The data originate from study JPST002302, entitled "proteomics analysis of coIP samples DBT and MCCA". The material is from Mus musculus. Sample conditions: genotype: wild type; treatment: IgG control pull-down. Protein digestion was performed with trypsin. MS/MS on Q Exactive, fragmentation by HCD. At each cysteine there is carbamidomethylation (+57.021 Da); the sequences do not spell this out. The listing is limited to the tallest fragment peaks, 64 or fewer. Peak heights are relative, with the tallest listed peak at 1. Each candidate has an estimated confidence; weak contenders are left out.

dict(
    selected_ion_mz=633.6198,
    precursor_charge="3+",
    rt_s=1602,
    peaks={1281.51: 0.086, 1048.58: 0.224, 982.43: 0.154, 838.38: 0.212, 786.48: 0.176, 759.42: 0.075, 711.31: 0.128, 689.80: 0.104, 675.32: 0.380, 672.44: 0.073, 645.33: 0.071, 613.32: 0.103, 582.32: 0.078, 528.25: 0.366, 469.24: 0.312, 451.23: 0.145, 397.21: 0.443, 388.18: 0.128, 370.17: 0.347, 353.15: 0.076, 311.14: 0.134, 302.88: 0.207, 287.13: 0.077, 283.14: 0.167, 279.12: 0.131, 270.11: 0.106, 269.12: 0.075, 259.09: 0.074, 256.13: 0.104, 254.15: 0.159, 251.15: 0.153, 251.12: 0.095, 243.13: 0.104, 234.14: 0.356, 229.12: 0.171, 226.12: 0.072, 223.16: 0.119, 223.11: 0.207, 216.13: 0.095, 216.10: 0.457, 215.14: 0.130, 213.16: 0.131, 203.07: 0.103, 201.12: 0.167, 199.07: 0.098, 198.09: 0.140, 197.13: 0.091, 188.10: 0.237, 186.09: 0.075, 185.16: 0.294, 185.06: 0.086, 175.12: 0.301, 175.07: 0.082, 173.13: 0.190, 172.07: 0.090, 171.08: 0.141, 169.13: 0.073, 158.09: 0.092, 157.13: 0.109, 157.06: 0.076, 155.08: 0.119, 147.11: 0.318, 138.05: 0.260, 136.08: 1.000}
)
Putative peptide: NTATVLDSDGSYFMYSK
Assignment confidence: secure, 99%
Modifications: none; Molecular formula: C83H123N19O30S; Theoretical neutral mass: 1897.8404 Da; Intensity explained: 65%; Bond coverage: 10 of 16; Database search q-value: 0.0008; Neutral mass: 1897.838 Da; Residues whose order the peaks leave open: N1-T2, V5-D9, G10-S11
Labelled peaks:
| m/z | ion |
|---|---|
| 136.08 | imm. Y |
| 216.10 | b_2 |
| 397.21 | y_3 |
| 675.32 | y_5 |
| 528.25 | y_4 |
| 234.14 | y_2 |
| 370.17 | b_4-18 |
| 147.11 | y_1 |
| 469.24 | b_5-18 |
| 185.16 | internal VL-28 |
| 188.10 | a_2 |
| 838.38 | y_6 |
| 173.13 | internal TV-28 |
| 229.12 | internal LD |
| 283.14 | internal YF-28 |
| 201.12 | internal TV |
| 982.43 | y_8 |
| 198.09 | b_2-18 |
| 311.14 | internal YF |
| 213.16 | internal VL |
| 279.12 | internal FM |
| 388.18 | b_4 |
| 270.11 | b_3-17 |
| 203.07 | internal DS |
| 199.07 | b_2-17 |
| 251.12 | internal FM-28 |
| 216.13 | y_2-18 |
| 185.06 | internal DS-18 |
| 1281.51 | y_11-18 |
| 175.07 | internal DS-28 |
| 582.32 | b_6-18 |
| 287.13 | b_3 |
| 269.12 | b_3-18 |